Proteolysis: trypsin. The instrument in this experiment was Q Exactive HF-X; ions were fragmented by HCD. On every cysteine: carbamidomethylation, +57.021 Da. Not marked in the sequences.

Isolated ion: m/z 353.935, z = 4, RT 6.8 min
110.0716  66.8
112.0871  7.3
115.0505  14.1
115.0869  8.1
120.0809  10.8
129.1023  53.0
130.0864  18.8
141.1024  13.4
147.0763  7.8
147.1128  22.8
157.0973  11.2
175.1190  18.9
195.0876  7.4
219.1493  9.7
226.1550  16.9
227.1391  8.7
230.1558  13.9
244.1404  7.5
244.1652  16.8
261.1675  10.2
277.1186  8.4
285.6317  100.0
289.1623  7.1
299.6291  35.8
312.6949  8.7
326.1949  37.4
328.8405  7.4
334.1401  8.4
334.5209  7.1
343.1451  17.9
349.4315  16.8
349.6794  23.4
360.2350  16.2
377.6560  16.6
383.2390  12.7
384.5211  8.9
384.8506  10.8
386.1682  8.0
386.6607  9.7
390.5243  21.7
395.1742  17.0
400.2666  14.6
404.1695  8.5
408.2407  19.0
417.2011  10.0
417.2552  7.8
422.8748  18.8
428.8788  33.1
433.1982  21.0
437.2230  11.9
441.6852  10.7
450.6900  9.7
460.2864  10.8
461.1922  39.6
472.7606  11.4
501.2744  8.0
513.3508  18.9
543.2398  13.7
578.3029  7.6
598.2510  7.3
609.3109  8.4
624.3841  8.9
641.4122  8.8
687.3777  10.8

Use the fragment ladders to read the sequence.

Precursor: m/z 353.935; charge: 4+; neutral mass: 1411.711 Da.

y ladder from the C-terminus, baseline water + proton = 19.018:
y1 147.1128: +128.0950 = K
y2 244.1652: +97.0524 = P
y3 400.2666: +156.1014 = R
y4 513.3508: +113.0842 = L/I
y5 641.4122: +128.0614 = Q
The whole peptide (MH+) lies 771.31 above the last y ion, matching an unassigned stretch

With a proton (1.007) as the starting point, the b ladder from the N-terminus reads:
b2 244.1404: +243.1331 = a gap that may be D + K, or R + S (this step gives no order)
b3 404.1695: +160.0291 = C(+57.02)
b4 461.1922: +57.0227 = G
b5 598.2510: +137.0588 = H

Between the cleavages of b 598.2510 and y 641.4122, by the precursor mass: 174.06 = a mass that would fit S + S

That gives [243.1331 Da]CGH[174.06 Da]QLRPK; these steps do not settle the rest. Each L may be isoleucine.

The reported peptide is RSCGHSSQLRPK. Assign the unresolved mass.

RS accounts for the 243.1331 gap (calc. 243.133).
SS accounts for the 174.06 gap (calc. 174.064).
Peptide mass: 1411.710 Da (calculated).

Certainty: 99%
Matched peaks:
110.0716,imm(H)
112.0871,imm(R-NH3)
129.1023,y1-H2O+
130.0864,y1-NH3+
147.1128,y1+
195.0876,int(GH)
226.1550,y2-H2O+
227.1391,y2-NH3+
244.1404,b2+
244.1652,y2+
299.6291,b5++
312.6949,y5-NH3++
334.1401,b6-H2O++
343.1451,b6++
349.4315,precursor-H2O++++
349.6794,precursor-NH3++++
377.6560,b7-H2O++
383.2390,y3-NH3+
386.6607,b7++
390.5243,b10+++
400.2666,y3+
404.1695,b3+
408.2407,y7++
422.8748,b11+++
433.1982,a4+
441.6852,b8-H2O++
450.6900,b8++
461.1922,b4+
513.3508,y4+
598.2510,b5+
624.3841,y5-NH3+
641.4122,y5+